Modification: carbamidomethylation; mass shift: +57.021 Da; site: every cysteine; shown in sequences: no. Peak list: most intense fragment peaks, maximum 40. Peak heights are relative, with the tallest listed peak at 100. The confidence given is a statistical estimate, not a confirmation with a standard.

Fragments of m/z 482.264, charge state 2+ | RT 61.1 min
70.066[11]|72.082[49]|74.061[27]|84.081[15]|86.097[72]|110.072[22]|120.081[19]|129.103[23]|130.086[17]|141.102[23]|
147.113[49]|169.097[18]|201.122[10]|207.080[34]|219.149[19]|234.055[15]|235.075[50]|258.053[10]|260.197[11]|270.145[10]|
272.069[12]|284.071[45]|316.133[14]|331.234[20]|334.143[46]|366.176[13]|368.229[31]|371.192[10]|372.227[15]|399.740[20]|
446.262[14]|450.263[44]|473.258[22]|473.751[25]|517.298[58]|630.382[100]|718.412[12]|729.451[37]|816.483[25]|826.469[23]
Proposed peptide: M[+15.9949]SVLADALK, almost certain
Theoretical neutral mass: 962.5107 Da
Intensity explained: 70%
Backbone bonds with an ion: 8 of 8
Protein match: 40S ribosomal protein S15a (WBGene00099830, A0A8R1UB60)
Observed mass: 962.513 Da
Stretches of unproven order: none
Marked peaks: 147.113: y1 | 260.197: y2 | 331.234: y3 | 446.262: y4 | 517.298: y5 | 630.382: y6 | 729.451: y7 | 816.483: y8 | 235.075: b2 | 334.143: b3 | 129.103: y1-H2O | 130.086: y1-NH3 | 399.740: y8-H2O^2 | 270.145: b3-CH4SO | 316.133: b3-H2O | 207.080: a2 | 450.263: precursor-CH4SO^2 | 473.258: precursor-H2O^2 | 473.751: precursor-NH3^2 | 371.192: LADA internal | 72.082: Imm-V | 84.081: Imm-K-NH3 | 86.097: Imm-L/I

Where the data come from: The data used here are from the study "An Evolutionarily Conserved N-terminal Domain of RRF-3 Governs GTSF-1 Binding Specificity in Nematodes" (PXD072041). Species in the dataset: Caenorhabditis briggsae and Pristionchus pacificus. The study tests whether the nematode GTSF-1 binds the RNA-dependent RNA polymerase RRF-3, rather than PIWI, across nematode species, and maps the binding domain. Immunoprecipitation with mass spectrometry of GTSF-1 from gravid adult lysates of C. briggsae and P. pacificus was compared with rabbit IgG control pull-downs or gtsf-1 deletion animals, with 4 biological replicates. Experimental condition: material: whole animals (gravid adults); genotype: wild type; treatment: IgG control (rabbit IgG); time: adult; extract: immunoprecipitation. The proteins underwent trypsin digestion. Instrument and fragmentation method: Q Exactive Plus, HCD.